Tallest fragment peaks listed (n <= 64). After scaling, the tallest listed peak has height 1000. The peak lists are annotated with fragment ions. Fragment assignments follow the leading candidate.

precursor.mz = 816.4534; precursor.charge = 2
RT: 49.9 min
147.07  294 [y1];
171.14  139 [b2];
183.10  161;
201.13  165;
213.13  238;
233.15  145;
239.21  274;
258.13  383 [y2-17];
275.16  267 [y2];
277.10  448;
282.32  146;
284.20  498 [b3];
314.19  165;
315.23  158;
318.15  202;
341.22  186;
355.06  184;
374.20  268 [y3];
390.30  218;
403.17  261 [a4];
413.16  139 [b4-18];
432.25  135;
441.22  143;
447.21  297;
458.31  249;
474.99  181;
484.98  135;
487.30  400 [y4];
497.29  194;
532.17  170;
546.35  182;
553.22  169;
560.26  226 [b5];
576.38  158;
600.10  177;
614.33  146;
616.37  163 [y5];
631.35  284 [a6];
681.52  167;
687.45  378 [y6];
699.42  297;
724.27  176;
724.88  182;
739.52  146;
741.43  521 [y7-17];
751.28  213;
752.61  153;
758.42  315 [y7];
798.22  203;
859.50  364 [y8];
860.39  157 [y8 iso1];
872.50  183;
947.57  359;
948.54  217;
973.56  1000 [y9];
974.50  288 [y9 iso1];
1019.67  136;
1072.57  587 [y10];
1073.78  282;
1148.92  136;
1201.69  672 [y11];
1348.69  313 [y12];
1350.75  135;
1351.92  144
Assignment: LGLFEVNTAAELVQK (prob. 99%)
Chemical formula: C74H122N18O23
Share of listed intensity explained: 49%
Cleavages seen: 13 of 14
From protein: Cell division protein FtsZ (ftsZ, B8I3X7)
Location: 270-284
Peptide ends: one end was not made by the enzyme
Stretches of unproven order: L1-G2

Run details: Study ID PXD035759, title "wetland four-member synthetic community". The protease used was trypsin. Acquisition: HCD on LTQ Orbitrap Elite. Fragments were measured at unit resolution, so match them within 0.5 m/z.